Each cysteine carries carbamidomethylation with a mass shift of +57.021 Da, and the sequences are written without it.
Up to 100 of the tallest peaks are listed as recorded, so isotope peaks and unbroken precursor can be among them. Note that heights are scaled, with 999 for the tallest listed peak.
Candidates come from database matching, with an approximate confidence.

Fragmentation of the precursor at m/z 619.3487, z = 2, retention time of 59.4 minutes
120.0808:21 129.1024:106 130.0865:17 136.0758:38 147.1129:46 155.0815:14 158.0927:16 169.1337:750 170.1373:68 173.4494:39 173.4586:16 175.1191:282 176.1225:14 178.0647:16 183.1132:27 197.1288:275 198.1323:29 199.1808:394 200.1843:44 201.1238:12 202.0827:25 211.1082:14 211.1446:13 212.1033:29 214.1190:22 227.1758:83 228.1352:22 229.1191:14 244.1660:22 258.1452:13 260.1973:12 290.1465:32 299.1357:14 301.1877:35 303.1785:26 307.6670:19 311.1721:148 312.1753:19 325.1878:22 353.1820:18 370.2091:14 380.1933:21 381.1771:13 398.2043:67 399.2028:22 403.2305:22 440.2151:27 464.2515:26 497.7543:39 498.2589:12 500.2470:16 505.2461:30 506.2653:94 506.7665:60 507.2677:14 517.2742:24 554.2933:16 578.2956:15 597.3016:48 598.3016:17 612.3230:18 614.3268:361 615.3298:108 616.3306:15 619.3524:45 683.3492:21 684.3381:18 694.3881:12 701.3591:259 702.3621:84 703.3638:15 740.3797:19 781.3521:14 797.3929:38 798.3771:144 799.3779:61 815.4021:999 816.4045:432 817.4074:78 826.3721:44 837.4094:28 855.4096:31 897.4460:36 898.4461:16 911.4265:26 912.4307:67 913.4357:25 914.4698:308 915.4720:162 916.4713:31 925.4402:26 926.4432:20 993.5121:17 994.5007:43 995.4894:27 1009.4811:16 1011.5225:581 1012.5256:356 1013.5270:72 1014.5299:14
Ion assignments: 175.1191 y1 +R, 290.1465 y2 +D, 403.2305 y3 +I, 517.2742 y4 +N, 614.3268 y5 +P, 307.6670 y5^2+, 701.3591 y6 +S, 815.4021 y7 +N, 914.4698 y8 +V, 1011.5225 y9 +P, 506.2653 y9^2+, 227.1758 b2 +II, 158.0927 y1-17, 500.2470 y4-17, 597.3016 y5-17, 683.3492 y6-18, 684.3381 y6-17, 797.3929 y7-18, 798.3771 y7-17, 897.4460 y8-17, 993.5121 y9-18, 994.5007 y9-17, 497.7543 y9-17^2+, 554.2933 y10-17^2+, 199.1808 a2, 619.3524 precursor^2+, 169.1337 int(PV-28), 197.1288 int(PV), 201.1238 int(ID-28), 202.0827 int(NS), 211.1446 int(IP), 212.1033 int(PN), 214.1190 int(VN), 228.1352 int(NI), 229.1191 int(ID), 299.1357 int(NSP), 311.1721 int(PVN), 325.1878 int(PNI), 398.2043 int(PVNS), 440.2151 int(PNID), 170.1373 int(PV-28) isotope, 176.1225 y1 isotope, 198.1323 int(PV) isotope, 200.1843 a2 isotope, 312.1753 int(PVN) isotope, 498.2589 y9-17^2+ isotope, 506.7665 y9^2+ isotope, 507.2677 y9^2+ 2nd isotope, 598.3016 y5-17 isotope, 615.3298 y5 isotope, 616.3306 y5 2nd isotope, 702.3621 y6 isotope, 703.3638 y6 2nd isotope, 799.3779 y7-17 isotope, 816.4045 y7 isotope, 817.4074 y7 2nd isotope, 898.4461 y8-17 isotope, 915.4720 y8 isotope, 916.4713 y8 2nd isotope, 1012.5256 y9 isotope, 1013.5270 y9 2nd isotope, 1014.5299 y9 3rd isotope
Best candidate: IIPVNSPNIDR (99%)
Mods: none; Chemical formula: C54H92N16O17; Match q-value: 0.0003; Protein match: Large ribosomal subunit protein bL19 (rplS, Q8RG80); Protein's organism: Fusobacterium nucleatum

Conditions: Biological source: Fusobacterium nucleatum subsp. nucleatum ATCC 23726. Experimental condition: strain: ATCC 23726; material: cells; genome: NZ_CP028109.1. The proteins underwent trypsin digestion. Instrument: Orbitrap Fusion (fragmentation by HCD).